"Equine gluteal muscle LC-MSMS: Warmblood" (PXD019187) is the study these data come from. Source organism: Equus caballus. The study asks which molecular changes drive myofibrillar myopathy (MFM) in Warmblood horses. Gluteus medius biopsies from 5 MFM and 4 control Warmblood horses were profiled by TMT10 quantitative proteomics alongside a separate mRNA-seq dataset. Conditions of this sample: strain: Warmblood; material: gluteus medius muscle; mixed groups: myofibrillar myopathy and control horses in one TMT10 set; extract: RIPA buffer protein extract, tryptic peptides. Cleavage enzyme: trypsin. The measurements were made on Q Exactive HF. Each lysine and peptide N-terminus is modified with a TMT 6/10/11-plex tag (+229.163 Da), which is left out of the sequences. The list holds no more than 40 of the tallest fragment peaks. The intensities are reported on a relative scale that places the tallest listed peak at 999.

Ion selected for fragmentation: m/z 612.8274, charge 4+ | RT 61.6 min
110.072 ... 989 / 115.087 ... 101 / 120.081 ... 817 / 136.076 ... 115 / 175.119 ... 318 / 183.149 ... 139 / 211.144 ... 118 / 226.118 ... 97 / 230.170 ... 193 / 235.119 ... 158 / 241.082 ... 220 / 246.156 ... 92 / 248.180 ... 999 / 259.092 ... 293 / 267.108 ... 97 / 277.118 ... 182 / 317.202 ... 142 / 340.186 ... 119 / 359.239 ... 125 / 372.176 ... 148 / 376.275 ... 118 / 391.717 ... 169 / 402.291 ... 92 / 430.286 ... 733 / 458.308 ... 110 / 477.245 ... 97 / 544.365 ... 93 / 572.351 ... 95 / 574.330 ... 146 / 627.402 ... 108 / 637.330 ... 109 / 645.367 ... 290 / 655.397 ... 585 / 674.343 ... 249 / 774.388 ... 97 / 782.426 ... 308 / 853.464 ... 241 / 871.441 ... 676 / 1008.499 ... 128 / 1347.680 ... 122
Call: SLPQFEAVPLEHPHYEVAR (almost certain)
Calculated monoisotopic mass: 2447.2800 Da
Precursor error: +0.2 ppm
Bonds covered: 10 of 18
From protein: Ryanodine receptor 1 (RYR1, A0A3Q2ID92)
Neutral mass: 2447.280 Da
Stretches of unproven order: P3-Q4, F5-V8, P9-E11, Y15-V17
Annotated peaks:
mz,ion
110.072,Imm-H
120.081,Imm-F
430.286,b2
871.441,y7
655.397,b4
175.119,y1
674.343,y11++
230.170,cleaved tag
277.118,internal FE
235.119,internal HP
372.176,internal HPH
317.202,b1
183.149,internal LP-CO
1008.499,y8
1347.680,y11
340.186,internal PLE
211.144,internal LP
136.076,Imm-Y
637.330,y5
627.402,a4
226.118,internal PQ
267.108,internal EH
774.388,y6
477.245,internal PLEH
246.156,y2
402.291,a2